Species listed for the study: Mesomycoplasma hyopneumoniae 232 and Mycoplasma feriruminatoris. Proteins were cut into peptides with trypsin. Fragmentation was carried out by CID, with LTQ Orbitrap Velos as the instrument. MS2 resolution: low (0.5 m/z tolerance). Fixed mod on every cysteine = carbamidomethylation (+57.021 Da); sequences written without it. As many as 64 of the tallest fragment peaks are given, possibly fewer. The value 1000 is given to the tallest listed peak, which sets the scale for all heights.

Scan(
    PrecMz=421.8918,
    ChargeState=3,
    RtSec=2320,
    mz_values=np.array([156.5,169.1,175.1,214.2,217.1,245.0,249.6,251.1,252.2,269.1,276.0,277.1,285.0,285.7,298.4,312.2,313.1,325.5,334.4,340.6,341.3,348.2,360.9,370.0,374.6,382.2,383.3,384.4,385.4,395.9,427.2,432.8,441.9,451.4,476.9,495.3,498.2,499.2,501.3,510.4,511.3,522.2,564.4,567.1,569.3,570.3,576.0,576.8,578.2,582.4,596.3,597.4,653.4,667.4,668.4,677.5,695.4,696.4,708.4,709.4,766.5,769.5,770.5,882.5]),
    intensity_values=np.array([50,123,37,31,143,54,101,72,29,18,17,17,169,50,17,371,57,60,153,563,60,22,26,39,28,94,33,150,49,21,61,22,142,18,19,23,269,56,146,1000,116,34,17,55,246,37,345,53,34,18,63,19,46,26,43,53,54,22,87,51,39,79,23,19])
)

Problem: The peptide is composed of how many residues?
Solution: It has 11 residues.

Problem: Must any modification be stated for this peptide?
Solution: Negative.

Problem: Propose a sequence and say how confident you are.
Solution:
#1 IMHLTVAADHR | 0.99

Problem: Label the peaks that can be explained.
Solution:
175.1: y1
214.2: y3^2
217.1: a2
249.6: y4^2
285.0: y5^2
312.2: y2
340.6: y9^3
348.2: b6^2
382.2: b3
383.3: b3 13C
427.2: y3
441.9: y8^2
495.3: b4
498.2: y4
499.2: y4 13C
501.3: y9-H2O^2
510.4: y9^2
569.3: y5
570.3: y5 13C
576.0: y10^2
596.3: b5
597.4: b5 13C
668.4: y6
695.4: b6
696.4: b6 13C
766.5: b7
769.5: y7
770.5: y7 13C
882.5: y8